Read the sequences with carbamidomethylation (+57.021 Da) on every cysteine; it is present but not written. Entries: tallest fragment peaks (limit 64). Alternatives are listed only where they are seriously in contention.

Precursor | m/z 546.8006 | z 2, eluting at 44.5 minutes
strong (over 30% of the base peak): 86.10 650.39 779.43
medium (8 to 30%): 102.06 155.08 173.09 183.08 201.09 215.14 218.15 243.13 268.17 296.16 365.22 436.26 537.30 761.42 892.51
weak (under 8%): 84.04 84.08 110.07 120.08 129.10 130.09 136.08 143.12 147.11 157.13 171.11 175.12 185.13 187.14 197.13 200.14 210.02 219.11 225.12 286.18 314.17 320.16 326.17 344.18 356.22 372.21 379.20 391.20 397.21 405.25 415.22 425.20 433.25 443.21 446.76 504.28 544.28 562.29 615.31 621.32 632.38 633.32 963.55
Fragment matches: {"147.11": "y1+ +K", "218.15": "y2+ +A", "365.22": "y3+ +F", "436.26": "y4+ +A", "537.30": "y5+ +T", "650.39": "y6+ +L", "779.43": "y7+ +E", "892.51": "y8+ +I", "446.76": "y8++", "963.55": "y9+ +A", "201.09": "b2+ +EA", "314.17": "b3+ +I", "443.21": "b4+ +E", "129.10": "y1-H2O+", "130.09": "y1-NH3+", "200.14": "y2-H2O+", "632.38": "y6-H2O+", "761.42": "y7-H2O+", "183.08": "b2-H2O+", "296.16": "b3-H2O+", "425.20": "b4-H2O+", "102.06": "a1+", "173.09": "a2+", "286.18": "a3+", "415.22": "a4+", "157.13": "int(AI-CO)", "185.13": "int(AI)", "187.14": "int(LT-CO)", "197.13": "int(LT-H2O)", "215.14": "int(LT)", "219.11": "int(AF)", "225.12": "int(IE-H2O)", "243.13": "int(IE)", "320.16": "int(TAF)", "326.17": "int(ELT-H2O)", "344.18": "int(ELT)", "356.22": "int(IEL)", "391.20": "int(TAFA)", "433.25": "int(LTAF)", "84.04": "imm(E-H2O)", "84.08": "imm(K-NH3)", "86.10": "imm(L/I)", "120.08": "imm(F)"}
Assignment: EAIELTAFAK (99%)
Formula: C50H81N11O16; Theoretical neutral mass: 1091.5863 Da; Bonds covered: 9 of 9; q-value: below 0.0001; Neutral mass: 1091.587 Da; Residues the ladder does not order: none

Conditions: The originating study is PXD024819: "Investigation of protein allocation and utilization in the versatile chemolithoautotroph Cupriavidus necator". Taxon: Cupriavidus necator H16. Sample conditions: strain: H16 (DSM 428); genome: GCA_000009285.2; material: whole cells; setting: chemostat steady state; medium: minimal medium, ammonium limitation (fructose carbon source); dilution rate: 0.20 per hour. Proteins were digested with trypsin. The fragmentation method was HCD, and the measurements were made on Q Exactive HF.